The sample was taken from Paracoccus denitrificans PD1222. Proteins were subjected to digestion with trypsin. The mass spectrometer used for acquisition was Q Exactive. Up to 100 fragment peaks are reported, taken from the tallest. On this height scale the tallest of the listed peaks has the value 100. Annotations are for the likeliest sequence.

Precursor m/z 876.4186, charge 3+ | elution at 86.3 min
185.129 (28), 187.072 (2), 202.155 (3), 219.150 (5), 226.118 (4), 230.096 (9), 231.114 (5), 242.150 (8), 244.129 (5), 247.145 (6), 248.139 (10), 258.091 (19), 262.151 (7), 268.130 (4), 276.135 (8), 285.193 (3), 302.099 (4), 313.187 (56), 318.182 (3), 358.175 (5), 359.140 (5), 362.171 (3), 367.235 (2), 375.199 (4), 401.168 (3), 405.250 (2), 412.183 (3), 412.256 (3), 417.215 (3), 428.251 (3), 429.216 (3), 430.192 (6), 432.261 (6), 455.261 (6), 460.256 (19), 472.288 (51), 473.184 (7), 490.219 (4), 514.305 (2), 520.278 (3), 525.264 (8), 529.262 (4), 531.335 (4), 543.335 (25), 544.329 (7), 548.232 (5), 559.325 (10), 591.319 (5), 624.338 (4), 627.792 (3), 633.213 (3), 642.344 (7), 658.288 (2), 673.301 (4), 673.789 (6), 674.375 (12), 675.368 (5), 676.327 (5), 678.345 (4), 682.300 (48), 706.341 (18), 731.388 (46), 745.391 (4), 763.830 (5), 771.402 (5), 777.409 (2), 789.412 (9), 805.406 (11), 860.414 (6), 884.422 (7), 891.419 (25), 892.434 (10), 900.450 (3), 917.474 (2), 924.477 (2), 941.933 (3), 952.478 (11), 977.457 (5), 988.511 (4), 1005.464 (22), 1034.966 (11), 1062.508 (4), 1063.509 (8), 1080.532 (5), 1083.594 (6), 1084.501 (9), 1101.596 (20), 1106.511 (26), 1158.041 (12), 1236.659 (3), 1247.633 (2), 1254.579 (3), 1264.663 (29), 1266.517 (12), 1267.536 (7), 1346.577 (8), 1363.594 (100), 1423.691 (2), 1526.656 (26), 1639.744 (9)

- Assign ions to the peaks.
  - y2, 262.151
- y4, 472.288
- y7, 731.388
- y8, 891.419
- y9, 1005.464
- y10, 1106.511
- y12, 1363.594
- y12(2+), 682.300
- y13, 1526.656
- y13(2+), 763.830
- y14, 1639.744
- y15(2+), 884.422
- y16(2+), 941.933
- y18(2+), 1034.966
- y19(2+), 1084.501
- y20(2+), 1158.041
- b2, 185.129
- b3, 313.187
- b4, 460.256
- b5, 559.325
- b7, 745.391
- b8, 860.414
- b9, 988.511
- b10, 1101.596
- b11, 1264.663
- y4-NH3, 455.261
- y12-NH3, 1346.577
- y12-H2O(2+), 673.301
- y12-NH3(2+), 673.789
- b10-H2O, 1083.594
- b11-NH3, 1247.633
- a3, 285.193
- a4, 432.261
- a11, 1236.659
- int DA, 187.072
- int FV-CO, 219.150
- int PC[Carbamidomethyl]-CO, 230.096
- int LQ, 242.150
- int DK, 244.129
- int FV, 247.145
- int QF-CO, 248.139
- int PC[Carbamidomethyl], 258.091
- int QF, 276.135
- int DAD, 302.099
- int PC[Carbamidomethyl]T, 359.140
- int FVD, 362.171
- int VDAD, 401.168
- int KLY, 405.250
- int ADKL, 428.251
- int DADK, 430.192
- int PC[Carbamidomethyl]TN, 473.184
- int DKLY, 520.278
- int PC[Carbamidomethyl]TNC[Carbamidomethyl], 633.213

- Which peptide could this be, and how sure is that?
  ALQFVDADKLYPC[Carbamidomethyl]TNC[Carbamidomethyl]GMAPLSR [0.99]